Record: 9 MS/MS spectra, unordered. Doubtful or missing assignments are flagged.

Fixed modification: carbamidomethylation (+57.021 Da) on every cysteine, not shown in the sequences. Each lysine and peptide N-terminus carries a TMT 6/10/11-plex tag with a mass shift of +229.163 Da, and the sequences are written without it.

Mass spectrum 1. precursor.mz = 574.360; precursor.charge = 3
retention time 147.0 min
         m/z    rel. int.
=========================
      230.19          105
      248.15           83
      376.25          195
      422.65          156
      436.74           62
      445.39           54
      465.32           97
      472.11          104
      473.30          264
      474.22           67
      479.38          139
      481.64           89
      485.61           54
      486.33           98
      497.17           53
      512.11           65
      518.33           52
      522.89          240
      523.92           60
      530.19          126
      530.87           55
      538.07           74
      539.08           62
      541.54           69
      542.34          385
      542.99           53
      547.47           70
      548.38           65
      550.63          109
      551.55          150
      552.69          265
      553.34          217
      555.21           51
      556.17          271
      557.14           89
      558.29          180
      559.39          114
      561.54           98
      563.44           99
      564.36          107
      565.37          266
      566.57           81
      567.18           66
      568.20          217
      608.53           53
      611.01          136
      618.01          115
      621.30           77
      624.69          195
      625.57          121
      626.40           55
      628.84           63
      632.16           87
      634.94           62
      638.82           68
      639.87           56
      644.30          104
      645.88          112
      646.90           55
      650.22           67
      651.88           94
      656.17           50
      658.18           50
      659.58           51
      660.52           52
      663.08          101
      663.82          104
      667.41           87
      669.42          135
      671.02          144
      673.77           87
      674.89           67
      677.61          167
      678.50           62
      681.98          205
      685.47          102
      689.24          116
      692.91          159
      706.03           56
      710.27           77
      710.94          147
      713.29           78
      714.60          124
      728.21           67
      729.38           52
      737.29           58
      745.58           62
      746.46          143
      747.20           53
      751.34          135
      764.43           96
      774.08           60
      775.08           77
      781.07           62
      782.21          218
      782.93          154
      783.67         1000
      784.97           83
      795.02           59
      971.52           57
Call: AWKISGFPK
Match confidence: 75%
Could also be: AWKLSGFPK - 25%
Assigned peaks for the first candidate:
ion	m/z
y1	376.25
y2	473.30
y5	764.43
y7++	618.01
y8++	710.94
b4++	479.38
b5++	522.89
b6++	551.55
b6-H2O++	542.34
y2 13C	474.22

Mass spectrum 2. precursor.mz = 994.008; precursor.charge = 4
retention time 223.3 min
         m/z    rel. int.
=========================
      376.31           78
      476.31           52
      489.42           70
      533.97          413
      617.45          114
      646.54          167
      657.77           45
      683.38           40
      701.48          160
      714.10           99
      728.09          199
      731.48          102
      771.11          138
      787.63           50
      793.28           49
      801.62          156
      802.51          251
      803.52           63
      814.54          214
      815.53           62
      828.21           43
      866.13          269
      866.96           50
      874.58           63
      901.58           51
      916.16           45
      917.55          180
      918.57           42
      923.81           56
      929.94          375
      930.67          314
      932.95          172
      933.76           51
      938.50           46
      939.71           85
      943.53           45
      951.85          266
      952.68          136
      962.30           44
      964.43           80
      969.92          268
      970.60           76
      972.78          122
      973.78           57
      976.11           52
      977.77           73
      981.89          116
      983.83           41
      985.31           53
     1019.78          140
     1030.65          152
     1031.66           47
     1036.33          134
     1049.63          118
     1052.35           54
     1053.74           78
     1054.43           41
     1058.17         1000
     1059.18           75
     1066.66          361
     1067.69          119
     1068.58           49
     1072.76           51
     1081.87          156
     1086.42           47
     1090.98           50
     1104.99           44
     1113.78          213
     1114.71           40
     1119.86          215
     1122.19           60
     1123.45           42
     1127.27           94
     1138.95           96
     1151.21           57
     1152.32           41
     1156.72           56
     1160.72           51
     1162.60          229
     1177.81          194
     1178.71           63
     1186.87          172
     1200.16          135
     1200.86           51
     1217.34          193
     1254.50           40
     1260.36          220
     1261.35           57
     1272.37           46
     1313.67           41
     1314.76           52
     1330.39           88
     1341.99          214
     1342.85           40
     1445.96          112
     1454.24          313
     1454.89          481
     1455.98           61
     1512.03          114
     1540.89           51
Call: ILSSALHDPQYFEQPDTFNPEHFLDANGALK
Match confidence: 99%
Could also be: none
Modified residues: only the fixed ones
Calculated mass: 3972.0100 Da
Specificity: one end was not made by the enzyme
Assigned peaks:
ion	m/z
y1	376.31
y2	489.42
y4	617.45
y5	731.48
y6	802.51
y7	917.55
y8	1030.65
y9	1177.81
y10	1314.76
y12	1540.89
y12++	771.11
y14++	901.58
y17++	1058.17
y18++	1122.19
y19++	1186.87
y20++	1260.36
y21++	1341.99
y23++	1454.24
y24++	1512.03
b5	701.48
b6	814.54
b7++	476.31
b8	1066.66
b8++	533.97
b10++	646.54
b11++	728.09
b12++	801.62
b13++	866.13
b14++	929.94
b16++	1036.33
b19++	1217.34
b21++	1330.39
b22+++	932.95
b23+++	981.89
b24+++	1019.78
b26+++	1081.87
b27+++	1119.86
b29+++	1162.60
b30+++	1200.16
y6 13C	803.52
b6 13C	815.53
y7 13C	918.57
y8 13C	1031.66
b8 13C	1067.69
y9 13C	1178.71

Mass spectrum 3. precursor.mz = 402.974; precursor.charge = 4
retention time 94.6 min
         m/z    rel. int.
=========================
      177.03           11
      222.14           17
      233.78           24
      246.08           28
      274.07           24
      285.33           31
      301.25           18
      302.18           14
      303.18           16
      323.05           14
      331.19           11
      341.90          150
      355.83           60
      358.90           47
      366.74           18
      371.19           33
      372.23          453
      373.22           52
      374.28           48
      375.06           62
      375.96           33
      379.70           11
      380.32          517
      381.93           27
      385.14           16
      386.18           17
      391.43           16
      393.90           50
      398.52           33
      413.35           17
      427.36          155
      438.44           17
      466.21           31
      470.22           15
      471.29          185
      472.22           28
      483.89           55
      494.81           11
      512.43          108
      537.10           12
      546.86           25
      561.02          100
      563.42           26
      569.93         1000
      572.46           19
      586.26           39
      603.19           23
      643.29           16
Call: AAVN(deam)GIHLHYQR
Match confidence: 95%
Could also be: none
Modified residues: deamidation on N4
Calculated mass: 1607.8735 Da
Assigned peaks:
ion	m/z
y3	466.21
y4	603.19
y6++	427.36
y7++	483.89
y8++	512.43
y8+++	341.90
y9++	569.93
y9+++	380.32
b2	372.23
b3	471.29
y9-H2O++ or y9-NH3++	561.02
b2 13C	373.22
b3 13C	472.22

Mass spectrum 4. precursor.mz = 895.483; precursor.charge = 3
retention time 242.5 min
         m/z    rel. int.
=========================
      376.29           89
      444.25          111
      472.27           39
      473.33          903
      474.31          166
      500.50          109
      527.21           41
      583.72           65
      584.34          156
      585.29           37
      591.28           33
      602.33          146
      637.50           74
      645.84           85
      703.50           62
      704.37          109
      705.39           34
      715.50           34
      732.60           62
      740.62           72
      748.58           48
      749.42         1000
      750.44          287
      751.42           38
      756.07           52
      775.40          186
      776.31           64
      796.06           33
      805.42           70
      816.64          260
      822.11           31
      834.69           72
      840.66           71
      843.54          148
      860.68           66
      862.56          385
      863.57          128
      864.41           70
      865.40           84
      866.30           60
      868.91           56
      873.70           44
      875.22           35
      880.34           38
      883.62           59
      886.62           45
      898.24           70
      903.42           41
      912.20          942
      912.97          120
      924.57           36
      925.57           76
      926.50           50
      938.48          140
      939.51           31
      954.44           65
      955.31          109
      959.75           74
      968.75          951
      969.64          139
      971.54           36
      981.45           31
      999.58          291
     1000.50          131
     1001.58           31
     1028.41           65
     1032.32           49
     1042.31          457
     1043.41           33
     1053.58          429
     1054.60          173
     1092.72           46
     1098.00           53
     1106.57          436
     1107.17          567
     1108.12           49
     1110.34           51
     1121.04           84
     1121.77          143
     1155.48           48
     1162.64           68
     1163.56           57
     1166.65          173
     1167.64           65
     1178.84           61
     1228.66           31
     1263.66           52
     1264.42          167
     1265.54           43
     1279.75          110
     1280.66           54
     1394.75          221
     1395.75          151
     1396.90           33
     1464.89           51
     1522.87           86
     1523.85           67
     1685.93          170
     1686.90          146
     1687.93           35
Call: VDFLAYDILDQYHIFEPK
Match confidence: 99%
Could also be: none
Modified residues: only the fixed ones
Calculated mass: 2683.4303 Da
Specificity: one end was not made by the enzyme
Assigned peaks:
ion	m/z
y1	376.29
y2	473.33
y3	602.33
y4	749.42
y5	862.56
y6	999.58
y6++	500.50
y7	1162.64
y8++	645.84
y9++	703.50
y11++	816.64
y13++	955.31
y16++	1121.04
y17++	1178.84
b2	444.25
b3	591.28
b4	704.37
b5	775.40
b6	938.48
b7	1053.58
b8	1166.65
b9	1279.75
b10	1394.75
b11	1522.87
b12	1685.93
b12++	843.54
b13++	912.20
b14++	968.75
b15++	1042.31
b16++	1106.57
y3-H2O	584.34
y2 13C	474.31
y3-H2O 13C	585.29
b4 13C	705.39
y4 13C	750.44
b5 13C	776.31
y5 13C	863.57
b6 13C	939.51
y6 13C	1000.50
b7 13C	1054.60
y7 13C	1163.56
b8 13C	1167.64
b9 13C	1280.66
b10 13C	1395.75
b11 13C	1523.85
b12 13C	1686.90

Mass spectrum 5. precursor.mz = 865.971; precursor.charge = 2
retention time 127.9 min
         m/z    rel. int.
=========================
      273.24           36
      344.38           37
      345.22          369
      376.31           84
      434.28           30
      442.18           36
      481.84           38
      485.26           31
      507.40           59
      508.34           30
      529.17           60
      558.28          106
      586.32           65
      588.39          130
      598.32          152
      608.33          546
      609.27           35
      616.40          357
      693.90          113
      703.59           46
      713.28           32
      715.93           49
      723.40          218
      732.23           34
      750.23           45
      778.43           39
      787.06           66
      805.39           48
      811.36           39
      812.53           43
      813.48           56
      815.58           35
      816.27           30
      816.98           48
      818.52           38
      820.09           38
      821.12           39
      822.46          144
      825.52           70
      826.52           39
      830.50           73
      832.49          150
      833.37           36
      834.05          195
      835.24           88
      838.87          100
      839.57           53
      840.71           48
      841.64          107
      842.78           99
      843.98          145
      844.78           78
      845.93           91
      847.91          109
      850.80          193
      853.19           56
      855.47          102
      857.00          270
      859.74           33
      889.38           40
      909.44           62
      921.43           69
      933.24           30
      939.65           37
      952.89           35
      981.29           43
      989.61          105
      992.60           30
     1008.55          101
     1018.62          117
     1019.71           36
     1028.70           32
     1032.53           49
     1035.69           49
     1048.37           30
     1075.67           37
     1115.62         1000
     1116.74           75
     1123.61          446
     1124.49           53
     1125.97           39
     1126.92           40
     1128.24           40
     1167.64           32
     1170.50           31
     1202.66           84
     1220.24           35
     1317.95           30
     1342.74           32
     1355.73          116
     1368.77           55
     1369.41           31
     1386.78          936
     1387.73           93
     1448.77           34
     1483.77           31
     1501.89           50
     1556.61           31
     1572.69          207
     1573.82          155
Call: N(deam)PSSPPVVDTMK
Match confidence: 99%
Could also be: none
Modified residues: deamidation on N1
Calculated mass: 1729.9326 Da
Assigned peaks:
ion	m/z
y1	376.31
y2	507.40
y3	608.33
y4	723.40
y5	822.46
y7	1018.62
y8	1115.62
y8++	558.28
y9	1202.66
y11	1386.78
y11++	693.90
b1	345.22
b2	442.18
b4	616.40
b7	909.44
b8	1008.55
b9	1123.61
b11	1355.73
y5-NH3	805.39
y11-H2O	1368.77
b4-H2O	598.32
a4	588.39
precursor-H2O++	857.00
y3 13C	609.27
y7 13C	1019.71
y8 13C	1116.74
b9 13C	1124.49
y11 13C	1387.73

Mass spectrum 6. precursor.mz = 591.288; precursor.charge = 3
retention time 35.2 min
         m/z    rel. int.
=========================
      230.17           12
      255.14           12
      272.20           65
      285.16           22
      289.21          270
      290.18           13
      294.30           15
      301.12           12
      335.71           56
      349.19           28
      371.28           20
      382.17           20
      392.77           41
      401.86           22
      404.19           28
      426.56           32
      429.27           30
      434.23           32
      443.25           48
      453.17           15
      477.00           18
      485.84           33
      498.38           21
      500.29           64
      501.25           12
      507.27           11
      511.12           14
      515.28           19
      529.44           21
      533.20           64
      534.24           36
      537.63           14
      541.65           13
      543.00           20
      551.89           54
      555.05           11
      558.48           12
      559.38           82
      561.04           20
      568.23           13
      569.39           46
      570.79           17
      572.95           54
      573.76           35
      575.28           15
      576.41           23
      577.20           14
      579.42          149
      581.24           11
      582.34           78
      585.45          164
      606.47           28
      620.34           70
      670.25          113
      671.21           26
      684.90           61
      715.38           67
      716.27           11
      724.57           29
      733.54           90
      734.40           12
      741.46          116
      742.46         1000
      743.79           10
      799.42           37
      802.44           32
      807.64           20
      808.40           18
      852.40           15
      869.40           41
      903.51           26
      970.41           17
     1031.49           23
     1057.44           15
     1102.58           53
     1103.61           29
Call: AQASQSTQAHEN(deam)NR
Match confidence: 98%
Could also be: none
Modified residues: deamidation on N12
Calculated mass: 1770.8448 Da
Assigned peaks:
ion	m/z
y2	289.21
y3	404.19
y4	533.20
y5	670.25
y5++	335.71
y6	741.46
y6++	371.28
y7	869.40
y8	970.41
y9	1057.44
y9++	529.44
b2	429.27
b3	500.29
b5	715.38
b6	802.44
b7	903.51
b8	1031.49
b9	1102.58
b9++	551.89
b10++	620.34
b11++	684.90
b12++	742.46
b13++	799.42
b4-H2O	569.39
b12-H2O++	733.54
a4	559.38
precursor-H2O+++	585.45
b3 13C	501.25
y5 13C	671.21
b5 13C	716.27
b9 13C	1103.61

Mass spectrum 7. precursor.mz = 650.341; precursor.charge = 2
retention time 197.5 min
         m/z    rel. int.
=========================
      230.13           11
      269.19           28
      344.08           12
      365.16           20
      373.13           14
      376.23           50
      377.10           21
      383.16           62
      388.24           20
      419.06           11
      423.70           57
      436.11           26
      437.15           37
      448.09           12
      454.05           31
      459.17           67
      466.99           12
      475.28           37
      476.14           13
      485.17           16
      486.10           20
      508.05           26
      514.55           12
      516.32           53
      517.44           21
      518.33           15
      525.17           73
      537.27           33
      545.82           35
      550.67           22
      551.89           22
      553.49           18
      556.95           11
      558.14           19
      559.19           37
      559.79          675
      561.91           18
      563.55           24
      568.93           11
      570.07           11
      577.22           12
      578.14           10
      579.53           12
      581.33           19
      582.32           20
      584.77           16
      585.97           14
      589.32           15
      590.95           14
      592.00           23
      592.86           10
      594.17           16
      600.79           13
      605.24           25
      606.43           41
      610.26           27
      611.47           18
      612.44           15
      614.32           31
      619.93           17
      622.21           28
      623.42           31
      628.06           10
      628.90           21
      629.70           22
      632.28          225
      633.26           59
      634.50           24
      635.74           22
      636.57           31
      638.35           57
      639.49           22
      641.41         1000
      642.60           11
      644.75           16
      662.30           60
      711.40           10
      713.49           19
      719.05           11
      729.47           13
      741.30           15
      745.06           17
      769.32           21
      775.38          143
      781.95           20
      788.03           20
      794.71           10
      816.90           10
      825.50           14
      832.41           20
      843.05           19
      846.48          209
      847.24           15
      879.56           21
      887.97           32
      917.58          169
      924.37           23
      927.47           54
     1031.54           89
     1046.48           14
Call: ADFVLAANSY
Match confidence: 99%
Could also be: none
Modified residues: only the fixed ones
Calculated mass: 1298.6710 Da
Specificity: one end was not made by the enzyme
Assigned peaks:
ion	m/z
y2	269.19
y3	383.16
y4	454.05
y5	525.17
y6	638.35
b4	662.30
b5	775.38
b6	846.48
b7	917.58
b8	1031.54
y3-H2O	365.16
y4-H2O	436.11
y4-NH3	437.15
precursor-H2O++	641.41
y6 13C	639.49

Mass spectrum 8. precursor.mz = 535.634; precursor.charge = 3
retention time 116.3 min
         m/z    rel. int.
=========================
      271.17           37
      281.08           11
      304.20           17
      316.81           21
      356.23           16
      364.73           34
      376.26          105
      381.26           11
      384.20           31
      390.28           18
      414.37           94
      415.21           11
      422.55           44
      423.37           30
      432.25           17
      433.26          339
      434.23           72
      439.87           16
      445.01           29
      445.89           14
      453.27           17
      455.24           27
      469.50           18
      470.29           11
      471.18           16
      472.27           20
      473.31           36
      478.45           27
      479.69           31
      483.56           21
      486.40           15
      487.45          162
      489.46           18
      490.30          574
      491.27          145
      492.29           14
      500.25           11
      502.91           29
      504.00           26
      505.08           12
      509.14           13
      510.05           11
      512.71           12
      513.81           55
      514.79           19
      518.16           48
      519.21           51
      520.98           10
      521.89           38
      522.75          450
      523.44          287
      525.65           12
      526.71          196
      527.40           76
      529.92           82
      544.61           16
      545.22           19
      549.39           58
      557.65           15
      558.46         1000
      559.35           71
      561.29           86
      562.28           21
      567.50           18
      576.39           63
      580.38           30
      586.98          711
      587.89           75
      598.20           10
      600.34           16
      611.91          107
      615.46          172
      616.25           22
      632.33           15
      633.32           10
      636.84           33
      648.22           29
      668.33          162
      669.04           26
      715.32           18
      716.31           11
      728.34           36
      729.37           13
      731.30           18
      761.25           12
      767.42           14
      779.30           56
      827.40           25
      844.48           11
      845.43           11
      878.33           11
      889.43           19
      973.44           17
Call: TAAEEIEAAGGK
Match confidence: 99%
Could also be: none
Modified residues: only the fixed ones
Calculated mass: 1603.8823 Da
Specificity: one end was not made by the enzyme
Assigned peaks:
ion	m/z
y1	376.26
y2	433.26
y3	490.30
y4	561.29
b7++	487.45
b8++	522.75
b9++	558.46
b10++	586.98
b11++	615.46
y3-H2O	472.27
b2-H2O	384.20
b3-H2O	455.24
precursor-H2O+++	529.92
y2 13C	434.23
y3 13C	491.27
y4 13C	562.28

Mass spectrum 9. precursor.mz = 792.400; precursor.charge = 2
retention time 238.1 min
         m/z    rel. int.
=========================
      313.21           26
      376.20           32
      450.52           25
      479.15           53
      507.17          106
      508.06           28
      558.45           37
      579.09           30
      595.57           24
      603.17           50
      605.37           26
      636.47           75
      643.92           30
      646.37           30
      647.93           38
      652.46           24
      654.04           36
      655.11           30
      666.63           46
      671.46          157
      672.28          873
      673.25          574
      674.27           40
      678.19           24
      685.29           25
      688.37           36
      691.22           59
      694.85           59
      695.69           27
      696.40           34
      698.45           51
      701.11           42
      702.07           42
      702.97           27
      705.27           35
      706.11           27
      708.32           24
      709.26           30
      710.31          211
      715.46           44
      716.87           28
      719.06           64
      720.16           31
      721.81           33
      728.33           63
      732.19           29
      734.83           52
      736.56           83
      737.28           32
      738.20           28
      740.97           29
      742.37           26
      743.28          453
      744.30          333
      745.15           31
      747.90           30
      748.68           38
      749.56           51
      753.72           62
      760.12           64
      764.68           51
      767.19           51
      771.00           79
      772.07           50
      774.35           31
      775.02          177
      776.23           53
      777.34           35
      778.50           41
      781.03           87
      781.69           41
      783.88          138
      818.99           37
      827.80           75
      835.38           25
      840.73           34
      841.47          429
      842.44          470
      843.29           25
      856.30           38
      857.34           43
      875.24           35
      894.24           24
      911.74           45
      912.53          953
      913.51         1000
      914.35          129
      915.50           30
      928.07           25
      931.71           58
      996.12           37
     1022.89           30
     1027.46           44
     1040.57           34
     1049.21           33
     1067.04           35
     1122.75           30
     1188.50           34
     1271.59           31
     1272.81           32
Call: AQELGLAPDM(ox)FF
Match confidence: 99%
Could also be: none
Modified residues: oxidation on M10
Calculated mass: 1582.7904 Da
Specificity: one end was not made by the enzyme
Assigned peaks:
ion	m/z
y2	313.21
y5	672.28
y6	743.28
y7	856.30
y8	913.51
b4	671.46
b5	728.33
b6	841.47
b7	912.53
b10	1271.59
b5-H2O	710.31
y8 13C	914.35

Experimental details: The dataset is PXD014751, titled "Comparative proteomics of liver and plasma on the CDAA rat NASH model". The sample was prepared from Rattus norvegicus. Liver homogenised, or plasma depleted of six abundant proteins; SDS denaturation, TCEP/iodoacetamide, acetone precipitation, trypsin/LysC digest, TMT labelling, high-pH reversed-phase fractionation into 8 fractions; nanoLC C18 75 cm, Orbitrap Fusion Lumos SPS-MS3. Experimental condition: strain: Han Wistar (RjHan:WI); time: 12 weeks on diet; diet: CDAA and CSAA animals mixed in one TMT plex. Protease: trypsin. Acquisition details: instrument Orbitrap Fusion Lumos, fragmentation CID. MS2 resolution: low (0.5 m/z tolerance).